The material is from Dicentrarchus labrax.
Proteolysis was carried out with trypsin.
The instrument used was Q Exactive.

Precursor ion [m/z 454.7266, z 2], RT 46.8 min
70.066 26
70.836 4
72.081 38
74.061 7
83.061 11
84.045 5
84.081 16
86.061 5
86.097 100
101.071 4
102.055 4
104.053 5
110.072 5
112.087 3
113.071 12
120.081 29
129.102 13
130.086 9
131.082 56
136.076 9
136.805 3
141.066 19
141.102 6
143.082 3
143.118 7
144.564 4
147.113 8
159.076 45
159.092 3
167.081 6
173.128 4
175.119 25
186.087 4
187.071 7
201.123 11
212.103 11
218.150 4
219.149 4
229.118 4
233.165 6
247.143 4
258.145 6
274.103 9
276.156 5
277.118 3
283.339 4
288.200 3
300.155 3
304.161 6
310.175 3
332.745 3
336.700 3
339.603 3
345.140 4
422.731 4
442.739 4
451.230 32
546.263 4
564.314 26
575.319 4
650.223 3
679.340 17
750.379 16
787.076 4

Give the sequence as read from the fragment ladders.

The precursor has m/z 454.7266 and charge 2+, which gives a neutral mass of 907.439 Da.

Beginning at water plus a proton (19.018), read the y ions from the C-terminus:
y1 175.119: +156.101 = R
y2 304.161: +129.042 = E
y3 451.230: +147.069 = F
y4 564.314: +113.084 = L/I
y5 679.340: +115.026 = D
y6 750.379: +71.039 = A
Taking the last y ion from MH+ leaves 158.07 = a gap, perhaps A + S, or G + T

b series, read from the N-terminus, beginning at a proton (1.007):
b2 159.076: +158.069 = a gap, perhaps A + S, or G + T
b(n) 345.140: +186.064 = a gap, perhaps W, or A + D, or E + G

That gives {158.069}ADLFER; these steps do not settle the rest. L = Leu or Ile.

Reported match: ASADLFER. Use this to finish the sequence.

- AS: calculated 158.069, observed 158.069
Whole peptide: calculated 907.440 Da, measured 907.439.

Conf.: 0.99
Marked peaks: y1+ = 175.119, y2+ = 304.161, y3+ = 451.230, y4+ = 564.314, y5+ = 679.340, y6+ = 750.379, b2+ = 159.076, b4+ = 345.140, b2-H2O+ = 141.066, b3-H2O+ = 212.103, a2+ = 131.082, internal AD = 187.071, internal DL-CO = 201.123, internal DL = 229.118, internal SAD = 274.103, internal FE = 277.118, internal ADL = 300.155, immonium E-H2O = 84.045, immonium L/I = 86.097, immonium E = 102.055, immonium R-NH3 = 112.087, immonium F = 120.081